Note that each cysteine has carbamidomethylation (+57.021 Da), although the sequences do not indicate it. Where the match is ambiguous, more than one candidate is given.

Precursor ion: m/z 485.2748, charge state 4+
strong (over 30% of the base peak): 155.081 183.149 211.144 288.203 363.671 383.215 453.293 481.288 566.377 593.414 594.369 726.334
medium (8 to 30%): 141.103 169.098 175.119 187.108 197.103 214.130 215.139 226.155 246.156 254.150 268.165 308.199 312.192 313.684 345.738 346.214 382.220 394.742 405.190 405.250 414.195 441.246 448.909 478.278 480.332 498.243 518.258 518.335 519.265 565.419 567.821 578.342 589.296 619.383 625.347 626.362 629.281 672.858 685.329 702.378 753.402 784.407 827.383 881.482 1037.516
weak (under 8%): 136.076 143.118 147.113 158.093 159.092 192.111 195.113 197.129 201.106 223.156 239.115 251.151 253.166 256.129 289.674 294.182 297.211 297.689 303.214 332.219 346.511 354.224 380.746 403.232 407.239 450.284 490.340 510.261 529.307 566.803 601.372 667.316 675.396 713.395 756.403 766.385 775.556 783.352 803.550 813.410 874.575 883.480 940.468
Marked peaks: 141.103 [internal-PA-CO]; 158.093 [y1-NH3+]; 169.098 [internal-PA]; 175.119 [y1+]; 183.149 [internal-LP-CO]; 192.111 [y3++]; 195.113 [internal-PP]; 197.103 [b2-NH3+]; 197.129 [internal-LT-H2O]; 211.144 [internal-LP]; 214.130 [b2+]; 215.139 [internal-LT]; 246.156 [y2+]; 268.165 [internal-PAV]; 294.182 [internal-PLT-H2O]; 297.689 [b6++]; 308.199 [internal-LPP]; 312.192 [internal-PLT]; 346.214 [b7++]; 346.511 [y9+++]; 354.224 [a4+]; 363.671 [y6++]; 382.220 [b4+]; 383.215 [y3+]; 394.742 [b8++]; 405.190 [y7-H2O++]; 405.250 [internal-PPLP]; 414.195 [y7++]; 448.909 [y12+++]; 453.293 [a5+]; 481.288 [b5+]; 498.243 [y4+]; 510.261 [y9-H2O++]; 518.335 [internal-PPLPL]; 519.265 [y9++]; 566.377 [a6+]; 566.803 [y10-H2O++]; 594.369 [b6+]; 619.383 [internal-PPLPLT]; 629.281 [y5+]; 672.858 [y12++]; 726.334 [y6+]; 827.383 [y7+]; 940.468 [y8+]; 1037.516 [y9+]
ID: GRPAVLPPLPLTPMDHAR [0.99]
Mods: none
Elemental formula: C87H144N26O22S
Precursor mass error: +1.6 ppm
Bond coverage: 15 of 17
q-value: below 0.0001
Organism: Myxococcus xanthus

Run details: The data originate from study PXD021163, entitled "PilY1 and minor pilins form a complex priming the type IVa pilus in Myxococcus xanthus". The sample derives from Myxococcus xanthus DK 1622. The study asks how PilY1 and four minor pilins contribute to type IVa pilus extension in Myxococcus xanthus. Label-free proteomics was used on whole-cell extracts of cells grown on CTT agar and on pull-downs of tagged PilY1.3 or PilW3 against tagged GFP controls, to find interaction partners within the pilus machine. Recorded for this sample: strain: DK1622 derivative. Digest: trypsin. Acquisition instrument: Q Exactive.